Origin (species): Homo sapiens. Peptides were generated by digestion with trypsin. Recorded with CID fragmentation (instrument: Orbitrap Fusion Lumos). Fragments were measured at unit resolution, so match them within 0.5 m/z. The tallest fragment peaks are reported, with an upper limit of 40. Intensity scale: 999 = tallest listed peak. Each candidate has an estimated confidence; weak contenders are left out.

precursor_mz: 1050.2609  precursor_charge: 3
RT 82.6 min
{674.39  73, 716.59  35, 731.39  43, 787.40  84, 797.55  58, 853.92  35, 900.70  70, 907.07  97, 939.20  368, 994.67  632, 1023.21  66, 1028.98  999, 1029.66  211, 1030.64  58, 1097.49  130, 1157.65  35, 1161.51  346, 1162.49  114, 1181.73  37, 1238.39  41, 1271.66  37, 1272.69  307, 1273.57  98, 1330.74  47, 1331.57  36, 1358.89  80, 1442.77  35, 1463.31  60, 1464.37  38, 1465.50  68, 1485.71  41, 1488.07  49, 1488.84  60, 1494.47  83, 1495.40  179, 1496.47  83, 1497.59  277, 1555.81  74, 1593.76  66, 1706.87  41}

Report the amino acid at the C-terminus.
The residue is arginine (R).

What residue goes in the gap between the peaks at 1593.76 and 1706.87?
The match is leucine or isoleucine (L/I): gap 113.11, residue mass 113.08.

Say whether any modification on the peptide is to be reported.
Affirmative: a TMTpro tag on the N-terminus, a TMTpro tag on K13 and oxidation on M16.

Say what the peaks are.
731.39 → y7
1161.51 → y10
1593.76 → y11
797.55 → y11^2
1706.87 → y12
853.92 → y12^2
939.20 → y14^2
1181.73 → y18^2
1358.89 → y22^2
787.40 → b5
900.70 → b6
1029.66 → b7
1157.65 → b8
1272.69 → b9
1442.77 → b11
1555.81 → b12
994.67 → b13^2
1488.07 → b22^2
1030.64 → b7 iso1
1162.49 → y10 iso1
1273.57 → b9 iso1

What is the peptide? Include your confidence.
(tmtpro)-QGALLLEQDGIIK(tmtpro)PWM(ox)GGEISLR
Est. probability: 0.98

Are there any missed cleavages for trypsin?
No, none.

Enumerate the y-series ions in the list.
y7, y10, y11, y12, y14, y18 and y22.

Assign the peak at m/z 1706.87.
What appears at m/z 1706.87 is y12, namely the last 12 residues (IKPWMGGEISLR), charge 1+.

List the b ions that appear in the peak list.
b5, b6, b7, b8, b9, b11, b12, b13 and b22.